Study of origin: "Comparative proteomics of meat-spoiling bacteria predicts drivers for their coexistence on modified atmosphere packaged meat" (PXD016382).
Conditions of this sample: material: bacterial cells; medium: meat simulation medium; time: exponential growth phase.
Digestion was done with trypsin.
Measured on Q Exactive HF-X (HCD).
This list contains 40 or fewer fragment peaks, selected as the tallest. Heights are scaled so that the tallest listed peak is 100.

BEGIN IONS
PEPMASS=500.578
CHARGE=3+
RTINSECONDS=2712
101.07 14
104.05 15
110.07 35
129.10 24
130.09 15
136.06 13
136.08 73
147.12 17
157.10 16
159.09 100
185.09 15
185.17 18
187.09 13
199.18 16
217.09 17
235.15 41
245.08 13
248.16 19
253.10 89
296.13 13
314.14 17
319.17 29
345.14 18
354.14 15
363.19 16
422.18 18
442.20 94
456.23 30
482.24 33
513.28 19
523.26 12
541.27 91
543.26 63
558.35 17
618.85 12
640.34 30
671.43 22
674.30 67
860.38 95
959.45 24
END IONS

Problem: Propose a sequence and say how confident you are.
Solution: PSEQVVWMSHGDK (0.99)

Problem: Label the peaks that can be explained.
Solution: 147.12 y1, 319.17 y3, 456.23 y4, 543.26 y5, 674.30 y6, 860.38 y7, 959.45 y8, 185.09 b2, 314.14 b3, 442.20 b4, 541.27 b5, 640.34 b6, 129.10 y1-H2O, 130.09 y1-NH3, 422.18 y7-NH3^2, 296.13 b3-H2O, 523.26 b5-H2O, 157.10 a2, 513.28 a5, 217.09 internal SE, 345.14 internal SEQ, 101.07 immonium Q, 104.05 immonium M, 110.07 immonium H, 159.09 immonium W

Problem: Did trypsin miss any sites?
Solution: No site was missed.

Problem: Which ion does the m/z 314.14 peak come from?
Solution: At m/z 314.14: b3, corresponding to the first 3 residues (PSE), charge 1+.

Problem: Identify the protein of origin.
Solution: GMP synthase [glutamine-hydrolyzing] (guaA, A0A1D2LS55, Brochothrix thermosphacta), residues 123 to 135.

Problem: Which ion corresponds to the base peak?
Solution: The annotation at m/z 159.09 is immonium W, which stands for the immonium ion of tryptophan.